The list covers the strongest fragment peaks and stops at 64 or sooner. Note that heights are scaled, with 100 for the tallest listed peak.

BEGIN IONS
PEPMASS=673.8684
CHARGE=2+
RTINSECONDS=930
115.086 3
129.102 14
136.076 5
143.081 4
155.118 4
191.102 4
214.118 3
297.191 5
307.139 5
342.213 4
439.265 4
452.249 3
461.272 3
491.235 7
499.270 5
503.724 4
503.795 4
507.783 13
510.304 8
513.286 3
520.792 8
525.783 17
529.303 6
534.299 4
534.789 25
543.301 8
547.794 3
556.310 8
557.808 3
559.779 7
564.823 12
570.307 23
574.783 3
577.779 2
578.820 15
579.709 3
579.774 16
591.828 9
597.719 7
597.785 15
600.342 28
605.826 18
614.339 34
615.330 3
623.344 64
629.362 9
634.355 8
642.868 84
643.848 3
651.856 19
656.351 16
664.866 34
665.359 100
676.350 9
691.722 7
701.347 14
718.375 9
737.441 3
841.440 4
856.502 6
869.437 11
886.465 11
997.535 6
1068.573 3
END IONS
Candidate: GGGYRARPAKAAAT
Probability: 0.99
Lower-ranked matches: n/a
PTMs: none | Calculated mass: 1345.7215 Da | Intensity explained: 50% | Bond coverage: 7 of 13 | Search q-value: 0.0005 | Taxon: Homo sapiens
Explained peaks:
191.102	y2
461.272	y5
629.362	y7
856.502	y9
491.235	b5
718.375	b7
886.465	b9
507.783	b10²⁺
543.301	b11²⁺
578.820	b12²⁺
614.339	b13²⁺
701.347	b7-NH3
869.437	b9-NH3
997.535	b10-NH3
499.270	b10-NH3²⁺
1068.573	b11-NH3
534.299	b11-H2O²⁺
534.789	b11-NH3²⁺
570.307	b12-NH3²⁺
605.826	b13-NH3²⁺
664.866	p-H2O²⁺
665.359	p-NH3²⁺
115.086	AA-CO internal
143.081	AA internal
214.118	AAA internal
297.191	PAK internal
342.213	AKAA internal
439.265	PAKAA internal
510.304	PAKAAA internal
136.076	immonium Y

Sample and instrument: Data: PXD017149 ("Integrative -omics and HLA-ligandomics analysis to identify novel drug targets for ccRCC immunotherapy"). The sample analysed here came from Homo sapiens. The sample: material: tumor tissue; clinical group: clear cell renal cell carcinoma; extract: HLA class II peptides (Tü39 and L243 immunoprecipitation). These peptides were analyzed without prior protease digestion. Instrument used: LTQ Orbitrap. Fragmentation used: HCD.